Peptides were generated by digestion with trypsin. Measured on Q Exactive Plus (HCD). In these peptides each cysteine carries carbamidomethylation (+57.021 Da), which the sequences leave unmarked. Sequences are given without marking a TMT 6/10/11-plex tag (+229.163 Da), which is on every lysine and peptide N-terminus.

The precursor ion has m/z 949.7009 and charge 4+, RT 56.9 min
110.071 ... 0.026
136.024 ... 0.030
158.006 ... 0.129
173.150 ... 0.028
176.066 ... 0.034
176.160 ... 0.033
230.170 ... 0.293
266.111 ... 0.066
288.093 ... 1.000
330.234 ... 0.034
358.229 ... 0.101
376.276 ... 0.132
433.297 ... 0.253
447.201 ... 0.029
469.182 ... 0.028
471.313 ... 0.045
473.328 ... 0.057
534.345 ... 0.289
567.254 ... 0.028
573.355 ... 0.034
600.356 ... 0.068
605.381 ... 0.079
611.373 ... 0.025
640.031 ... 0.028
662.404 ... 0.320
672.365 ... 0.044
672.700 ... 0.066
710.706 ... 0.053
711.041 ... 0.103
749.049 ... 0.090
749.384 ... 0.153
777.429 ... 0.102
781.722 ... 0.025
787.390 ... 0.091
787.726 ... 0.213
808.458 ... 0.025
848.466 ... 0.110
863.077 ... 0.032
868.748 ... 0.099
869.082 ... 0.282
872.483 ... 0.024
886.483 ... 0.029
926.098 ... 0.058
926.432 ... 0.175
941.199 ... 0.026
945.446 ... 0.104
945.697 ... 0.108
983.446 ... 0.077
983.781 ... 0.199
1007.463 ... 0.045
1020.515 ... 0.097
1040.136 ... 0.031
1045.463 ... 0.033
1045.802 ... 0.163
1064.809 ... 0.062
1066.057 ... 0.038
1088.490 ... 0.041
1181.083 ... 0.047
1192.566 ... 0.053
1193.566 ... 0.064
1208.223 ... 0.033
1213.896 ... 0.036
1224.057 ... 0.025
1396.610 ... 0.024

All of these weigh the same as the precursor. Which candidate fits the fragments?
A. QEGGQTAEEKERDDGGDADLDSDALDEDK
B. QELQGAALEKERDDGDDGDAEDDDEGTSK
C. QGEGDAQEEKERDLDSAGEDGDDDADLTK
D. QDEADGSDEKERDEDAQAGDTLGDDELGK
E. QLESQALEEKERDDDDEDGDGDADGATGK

E, peptide QLESQALEEKERDDDDEDGDGDADGATGK.

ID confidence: firm
Matched peaks:
230.170  whole tag
330.234  a1
358.229  b1
376.276  y1
433.297  y2
471.313  b2
534.345  y3
600.356  b3
605.381  y4
662.404  y5
672.365  b13^3+
672.700  b13^3+ isotope
710.706  b14^3+
711.041  b14^3+ isotope
749.049  b15^3+
749.384  b15^3+ isotope
777.429  y6
787.390  b16^3+
787.726  b16^3+ isotope
848.466  y7
868.748  b18^3+
869.082  b18^3+ isotope
872.483  b11^2+
886.483  b6
926.098  b20^3+
926.432  b20^3+ isotope
945.446  parent-17^4+
945.697  parent-17^4+ isotope
983.446  b22^3+
983.781  b22^3+ isotope
1020.515  y9
1045.463  b24^3+
1192.566  y11
1193.566  y11 isotope